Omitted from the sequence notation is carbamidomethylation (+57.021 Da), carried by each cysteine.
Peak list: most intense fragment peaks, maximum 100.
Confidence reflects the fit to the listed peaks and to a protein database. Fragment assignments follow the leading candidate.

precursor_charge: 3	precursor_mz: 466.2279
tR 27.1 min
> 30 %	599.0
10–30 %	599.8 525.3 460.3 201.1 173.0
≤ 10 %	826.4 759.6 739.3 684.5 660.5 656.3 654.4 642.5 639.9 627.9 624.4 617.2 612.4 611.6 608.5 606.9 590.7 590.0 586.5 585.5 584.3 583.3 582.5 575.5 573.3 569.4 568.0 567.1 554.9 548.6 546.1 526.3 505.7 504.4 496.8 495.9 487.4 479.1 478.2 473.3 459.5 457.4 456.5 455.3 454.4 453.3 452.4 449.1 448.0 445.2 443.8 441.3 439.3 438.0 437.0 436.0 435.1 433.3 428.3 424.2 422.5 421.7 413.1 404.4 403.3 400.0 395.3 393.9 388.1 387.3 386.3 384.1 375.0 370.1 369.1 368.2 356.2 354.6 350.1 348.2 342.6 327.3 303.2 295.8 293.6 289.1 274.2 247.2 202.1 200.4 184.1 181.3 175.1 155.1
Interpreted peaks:
ion	m/z
y1+	175.1
y4+	525.3
y6++	387.3
y9++	599.0
b2+	201.1
b3+	348.2
y9-H2O++	590.0
a2+	173.0
y4+ 13C	526.3
Hits:
1. AEFIYTM(+15.99)HNVR [high, 99%]
Chemical formula: C62H93N17O18S | Calculated monoisotopic mass: 1395.6605 Da | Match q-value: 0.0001 | Taxon: Cutibacterium granulosum | Neutral mass: 1395.662 Da

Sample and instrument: The sample originates from Cutibacterium granulosum DSM 20700. The protein sample was treated with trypsin for digestion. The peptide ions were fragmented by CID; the mass spectrometer was Orbitrap Fusion Lumos. Fragment m/z values are accurate only to about 0.5.